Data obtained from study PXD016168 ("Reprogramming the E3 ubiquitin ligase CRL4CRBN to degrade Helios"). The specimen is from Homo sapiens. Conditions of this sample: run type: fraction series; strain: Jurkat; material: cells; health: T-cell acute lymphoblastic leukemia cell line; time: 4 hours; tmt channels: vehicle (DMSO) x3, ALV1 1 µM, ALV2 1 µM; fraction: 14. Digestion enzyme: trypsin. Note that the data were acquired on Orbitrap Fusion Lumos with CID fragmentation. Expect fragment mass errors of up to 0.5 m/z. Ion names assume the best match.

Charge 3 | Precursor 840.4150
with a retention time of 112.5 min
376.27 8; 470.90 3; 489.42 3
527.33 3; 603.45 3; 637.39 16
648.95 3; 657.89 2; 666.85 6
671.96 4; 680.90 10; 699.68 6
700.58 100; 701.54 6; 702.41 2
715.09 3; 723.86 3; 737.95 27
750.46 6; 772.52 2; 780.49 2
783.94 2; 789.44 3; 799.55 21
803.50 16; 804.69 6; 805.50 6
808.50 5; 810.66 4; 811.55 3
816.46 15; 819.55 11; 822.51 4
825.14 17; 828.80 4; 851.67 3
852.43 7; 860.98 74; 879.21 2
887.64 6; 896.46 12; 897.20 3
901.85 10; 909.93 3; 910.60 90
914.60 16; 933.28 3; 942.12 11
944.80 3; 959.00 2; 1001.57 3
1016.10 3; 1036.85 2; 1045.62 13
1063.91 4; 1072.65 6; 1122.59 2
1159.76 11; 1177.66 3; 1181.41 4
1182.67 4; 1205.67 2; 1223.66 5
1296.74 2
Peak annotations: [(376.27, "y1 +K[TMT6plex]"), (489.42, "y2 +I"), (603.45, "y3 +N"), (700.58, "y4 +P"), (799.55, "y5 +V"), (914.60, "y6 +D"), (1045.62, "y7 +M"), (1159.76, "y8 +N"), (1296.74, "y9 +H"), (648.95, "y9^2+"), (699.68, "y10^2+ +T"), (805.50, "y12^2+ +PS[Formyl]"), (942.12, "y14^2+ +IC[Carbamidomethyl]"), (637.39, "b3 +[TMT6plex]-YED"), (750.46, "b4 +I"), (1122.59, "b7 +C[Carbamidomethyl]PS[Formyl]"), (1223.66, "b8 +T"), (680.90, "b9^2+ +H"), (737.95, "b10^2+ +N"), (803.50, "b11^2+ +M"), (860.98, "b12^2+ +D"), (910.60, "b13^2+ +V"), (1016.10, "b15^2+ +PN"), (1072.65, "b16^2+ +I"), (901.85, "b13-18^2+ or b13-17^2+"), (701.54, "y4 iso1")]
Hits:
* [TMT6plex]-YEDIC[Carbamidomethyl]PS[Formyl]THNMDVPNIK[TMT6plex] [more likely than not]
* [TMT6plex]-YEDIC[Carbamidomethyl]PST[Formyl]HNMDVPNIK[TMT6plex] [less likely]